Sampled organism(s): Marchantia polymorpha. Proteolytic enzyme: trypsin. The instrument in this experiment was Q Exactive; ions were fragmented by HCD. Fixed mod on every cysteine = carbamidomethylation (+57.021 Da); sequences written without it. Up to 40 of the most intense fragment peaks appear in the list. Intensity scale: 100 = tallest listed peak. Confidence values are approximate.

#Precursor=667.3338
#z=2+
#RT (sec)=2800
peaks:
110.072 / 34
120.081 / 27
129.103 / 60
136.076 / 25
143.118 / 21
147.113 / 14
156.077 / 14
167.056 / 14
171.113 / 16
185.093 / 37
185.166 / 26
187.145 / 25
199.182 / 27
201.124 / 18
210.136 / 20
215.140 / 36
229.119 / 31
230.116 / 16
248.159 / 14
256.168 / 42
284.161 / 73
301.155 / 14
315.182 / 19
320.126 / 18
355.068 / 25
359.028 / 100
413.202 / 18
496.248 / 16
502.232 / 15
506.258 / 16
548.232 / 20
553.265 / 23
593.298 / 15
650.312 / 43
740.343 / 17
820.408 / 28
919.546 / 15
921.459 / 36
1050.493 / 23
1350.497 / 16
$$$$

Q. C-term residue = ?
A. The residue is lysine (K).

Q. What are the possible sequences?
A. {"[Acetyl]-AAVETGLGSSGQSK": "99%"}

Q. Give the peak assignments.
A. 147.113: y1; 506.258: y5; 593.298: y6; 650.312: y7; 820.408: y9; 921.459: y10; 1050.493: y11; 185.093: b2; 284.161: b3; 413.202: b4; 129.103: y1-H2O; 496.248: b5-H2O; 553.265: b6-H2O; 256.168: a3

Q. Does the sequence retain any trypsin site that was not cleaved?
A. Missed cleavages: none.